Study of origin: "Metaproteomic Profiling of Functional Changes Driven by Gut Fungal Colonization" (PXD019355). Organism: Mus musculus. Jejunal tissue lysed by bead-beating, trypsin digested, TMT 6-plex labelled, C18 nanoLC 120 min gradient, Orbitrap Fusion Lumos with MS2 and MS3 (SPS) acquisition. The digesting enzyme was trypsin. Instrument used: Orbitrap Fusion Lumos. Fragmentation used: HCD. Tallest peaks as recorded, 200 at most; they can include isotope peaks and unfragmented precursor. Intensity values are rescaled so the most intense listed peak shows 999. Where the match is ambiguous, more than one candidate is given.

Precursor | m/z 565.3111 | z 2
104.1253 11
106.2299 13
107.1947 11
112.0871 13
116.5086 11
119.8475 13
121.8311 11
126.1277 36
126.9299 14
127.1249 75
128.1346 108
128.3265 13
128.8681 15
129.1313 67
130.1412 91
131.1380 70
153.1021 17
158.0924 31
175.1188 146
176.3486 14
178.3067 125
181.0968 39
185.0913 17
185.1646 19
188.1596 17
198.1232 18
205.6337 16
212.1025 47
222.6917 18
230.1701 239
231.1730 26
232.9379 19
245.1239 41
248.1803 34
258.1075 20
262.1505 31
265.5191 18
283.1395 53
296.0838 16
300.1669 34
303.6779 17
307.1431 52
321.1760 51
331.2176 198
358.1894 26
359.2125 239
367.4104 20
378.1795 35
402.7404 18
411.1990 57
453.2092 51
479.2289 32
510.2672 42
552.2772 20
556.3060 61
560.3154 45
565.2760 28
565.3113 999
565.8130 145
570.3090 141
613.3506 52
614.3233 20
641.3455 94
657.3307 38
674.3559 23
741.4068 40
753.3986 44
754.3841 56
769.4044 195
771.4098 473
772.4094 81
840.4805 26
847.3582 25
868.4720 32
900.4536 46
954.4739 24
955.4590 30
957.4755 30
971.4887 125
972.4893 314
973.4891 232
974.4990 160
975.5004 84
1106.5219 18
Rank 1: [TMT6plex]-EPNAQVSR
Reliability: secure
Theoretical neutral mass: 1128.6090 Da | Matched intensity: 67% | Bonds covered: 7 of 7 | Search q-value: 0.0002 | Organism: Mus musculus | Residues whose order the peaks leave open: none
Peak identities: immonium R-17 (112.0871), reporter (126.1277), reporter (127.1249), reporter (128.1346), reporter (129.1313), reporter (130.1412), reporter (131.1380), y1-17 (158.0924), y1 (175.1188), internal PN (212.1025), cleaved tag (230.1701), cleaved tag iso1 (231.1730), y2-17 (245.1239), y2 (262.1505), internal PNA (283.1395), a1 (331.2176), b1 (359.2125), internal PNAQ (411.1990), internal PNAQV (510.2672), precursor-18^2 (556.3060), y5 (560.3154), precursor^2 (565.3113), precursor^2 iso1 (565.8130), b3 (570.3090), a4 (613.3506), b4 (641.3455), y6-17 (657.3307), y6 (674.3559), a5 (741.4068), y7-18 (753.3986), y7-17 (754.3841), b5 (769.4044), y7 (771.4098), y7 iso1 (772.4094), a6 (840.4805), b6 (868.4720)